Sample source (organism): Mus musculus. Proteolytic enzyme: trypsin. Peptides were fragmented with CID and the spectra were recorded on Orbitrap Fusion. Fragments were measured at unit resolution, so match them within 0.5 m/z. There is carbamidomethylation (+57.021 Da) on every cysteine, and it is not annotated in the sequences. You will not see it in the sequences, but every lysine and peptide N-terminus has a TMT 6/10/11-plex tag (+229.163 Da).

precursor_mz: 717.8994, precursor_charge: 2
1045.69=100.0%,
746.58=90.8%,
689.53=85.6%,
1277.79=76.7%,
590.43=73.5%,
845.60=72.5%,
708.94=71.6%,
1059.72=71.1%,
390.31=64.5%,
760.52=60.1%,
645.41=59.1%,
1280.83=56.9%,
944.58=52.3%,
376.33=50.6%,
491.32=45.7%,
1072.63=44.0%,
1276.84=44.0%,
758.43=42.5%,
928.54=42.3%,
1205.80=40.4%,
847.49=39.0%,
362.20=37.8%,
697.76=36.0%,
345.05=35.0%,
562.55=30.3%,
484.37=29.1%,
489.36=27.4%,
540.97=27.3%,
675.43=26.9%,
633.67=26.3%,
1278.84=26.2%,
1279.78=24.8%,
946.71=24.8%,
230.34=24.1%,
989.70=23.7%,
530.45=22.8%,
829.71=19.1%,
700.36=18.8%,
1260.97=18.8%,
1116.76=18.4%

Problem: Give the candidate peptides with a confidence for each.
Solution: CTVVASVLGSGR 0.99

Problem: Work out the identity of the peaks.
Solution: a(1) 362.20, y(4) 376.33, b(1) 390.31, y(5) 489.36, b(2) 491.32, a(3) 562.55, b(3) 590.43, y(7) 675.43, b(4) 689.53, p-H2O(2+) 708.94, y(8) 746.58, b(5) 760.52, y(9) 845.60, b(6) 847.49, y(10) 944.58, b(7) 946.71, y(11) 1045.69, b(8) 1059.72, b(9) 1116.76, b(11) 1260.97

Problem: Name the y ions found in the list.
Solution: y4, y5, y7, y8, y9, y10 and y11.